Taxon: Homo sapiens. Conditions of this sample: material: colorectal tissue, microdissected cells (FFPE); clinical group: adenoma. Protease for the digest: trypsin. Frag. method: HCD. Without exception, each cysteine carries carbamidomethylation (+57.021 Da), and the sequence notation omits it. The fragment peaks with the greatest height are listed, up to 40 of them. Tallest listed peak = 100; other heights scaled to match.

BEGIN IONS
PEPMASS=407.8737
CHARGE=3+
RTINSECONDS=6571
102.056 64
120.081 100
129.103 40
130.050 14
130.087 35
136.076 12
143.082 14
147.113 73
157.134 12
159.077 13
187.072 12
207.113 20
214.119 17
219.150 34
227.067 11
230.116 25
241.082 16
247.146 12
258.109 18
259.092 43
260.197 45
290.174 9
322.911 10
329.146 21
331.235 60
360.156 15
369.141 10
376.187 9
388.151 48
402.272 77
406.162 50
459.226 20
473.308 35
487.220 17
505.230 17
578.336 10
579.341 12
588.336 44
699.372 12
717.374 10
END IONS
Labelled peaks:
a1	102.056
imm(F)	120.081
y1-H2O	129.103
y1-NH3	130.087
AA internal	143.082
y1	147.113
DA-CO internal	159.077
DA internal	187.072
AAA internal	214.119
FV-CO internal	219.150
b2-H2O	241.082
FV internal	247.146
DAA internal	258.109
b2	259.092
y2	260.197
DAAA internal	329.146
y3	331.235
EFV internal	376.187
b3-H2O	388.151
y4	402.272
b3	406.162
y5	473.308
b4-H2O	487.220
b4	505.230
y6	588.336
y7-H2O	699.372
y7	717.374
Plausible peptides:
1. EEFVEDAAALK 99%
Mods: none
Chemical formula: C54H84N12O20
Monoisotopic mass: 1220.5925 Da
Matched intensity: 84%
Cleavages seen: 9 of 10
Source protein: Protein unc-45 homolog A (UNC45A, Q9H3U1)
Position in protein: 562-572
Residues the ladder does not order: none